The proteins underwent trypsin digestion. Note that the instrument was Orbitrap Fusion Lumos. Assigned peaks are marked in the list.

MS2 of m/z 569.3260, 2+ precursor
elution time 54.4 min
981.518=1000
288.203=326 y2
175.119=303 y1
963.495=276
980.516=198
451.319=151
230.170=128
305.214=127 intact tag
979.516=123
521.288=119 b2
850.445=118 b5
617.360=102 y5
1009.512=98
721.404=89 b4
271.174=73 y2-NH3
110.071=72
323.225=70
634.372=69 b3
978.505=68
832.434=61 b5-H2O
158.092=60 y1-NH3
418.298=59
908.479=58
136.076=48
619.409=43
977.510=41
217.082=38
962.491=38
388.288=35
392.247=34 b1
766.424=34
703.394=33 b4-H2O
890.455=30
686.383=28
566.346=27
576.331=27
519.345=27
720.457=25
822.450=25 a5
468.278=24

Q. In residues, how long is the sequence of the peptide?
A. 7 residues in total.

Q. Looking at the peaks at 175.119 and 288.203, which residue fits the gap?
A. The spacing comes out at 113.084. That corresponds to leucine or isoleucine (L/I), residue mass 113.084.

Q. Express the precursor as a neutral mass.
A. The m/z less the proton mass (1.00728), all multiplied by 2, is 1136.637 Da.

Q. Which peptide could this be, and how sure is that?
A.
1. [+304.2071]-SEISELR: 95%